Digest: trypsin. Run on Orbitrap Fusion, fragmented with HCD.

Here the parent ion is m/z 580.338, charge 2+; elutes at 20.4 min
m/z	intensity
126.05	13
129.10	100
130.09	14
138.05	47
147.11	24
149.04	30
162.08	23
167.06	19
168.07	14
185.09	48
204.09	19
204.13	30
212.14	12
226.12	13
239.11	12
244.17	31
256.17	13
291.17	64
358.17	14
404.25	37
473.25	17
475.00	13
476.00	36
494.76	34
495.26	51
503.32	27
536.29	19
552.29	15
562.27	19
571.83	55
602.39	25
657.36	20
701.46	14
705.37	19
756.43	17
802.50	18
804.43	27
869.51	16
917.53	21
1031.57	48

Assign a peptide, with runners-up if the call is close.
#1 KQDSVVVISGK (0.98)

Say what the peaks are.
129.10 is y1-H2O | 130.09 is y1-NH3 | 147.11 is y1 | 204.13 is y2 | 291.17 is y3 | 404.25 is y4 | 503.32 is y5 | 571.83 is precursor-NH3^2 | 602.39 is y6 | 657.36 is b6 | 701.46 is y7 | 756.43 is b7 | 869.51 is b8 | 1031.57 is y10

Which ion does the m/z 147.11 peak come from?
The peak at m/z 147.11 is y1: the last residue (K), charge 1+.

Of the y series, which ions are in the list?
y1, y2, y3, y4, y5, y6, y7 and y10.

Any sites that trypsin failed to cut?
1 (after K1).

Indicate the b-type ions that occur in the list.
b6, b7 and b8.